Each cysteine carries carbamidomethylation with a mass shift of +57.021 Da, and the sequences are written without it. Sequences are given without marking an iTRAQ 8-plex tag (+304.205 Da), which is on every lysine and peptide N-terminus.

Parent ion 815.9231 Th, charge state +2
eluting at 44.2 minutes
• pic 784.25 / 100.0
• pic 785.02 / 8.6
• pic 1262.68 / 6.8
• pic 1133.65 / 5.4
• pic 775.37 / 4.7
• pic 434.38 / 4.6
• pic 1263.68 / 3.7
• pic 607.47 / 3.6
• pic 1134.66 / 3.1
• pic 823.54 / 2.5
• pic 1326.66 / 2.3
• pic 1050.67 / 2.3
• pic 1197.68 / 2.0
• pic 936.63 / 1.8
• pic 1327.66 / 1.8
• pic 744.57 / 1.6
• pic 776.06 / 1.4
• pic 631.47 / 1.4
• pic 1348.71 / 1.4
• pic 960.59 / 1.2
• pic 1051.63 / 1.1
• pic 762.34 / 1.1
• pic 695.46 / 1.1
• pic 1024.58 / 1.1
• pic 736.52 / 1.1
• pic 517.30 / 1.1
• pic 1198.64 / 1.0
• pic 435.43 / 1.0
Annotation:
* 434.38 = b1
* 607.47 = y5
* 823.54 = y7
* 1326.66 = b9-17
* 1050.67 = y9
* 1197.68 = y10
* 1327.66 = b9-17 isotope
* 1051.63 = y9 isotope
* 695.46 = b3
* 1024.58 = b6
* 1198.64 = y10 isotope
What it could be:
1. EM(+15.99)NLSETAFIR: highly likely
PTMs: oxidation on M2
Molecular formula: C63[13C]7H115N18[15N]O23S
Theoretical neutral mass: 1629.8339 Da
Share of listed intensity explained: 14%
Order not shown by the fragments: S5-E6, T7-R11

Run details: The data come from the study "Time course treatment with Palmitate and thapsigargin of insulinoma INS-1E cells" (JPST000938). The sample was prepared from Rattus rattus. The sample: material: INS-1E insulinoma cells; strain: INS-1E. The peptides result from digestion with trypsin. Mass spectrometer: LTQ Orbitrap Velos. Fragmentation method: CID. Fragment m/z values are accurate only to about 0.5.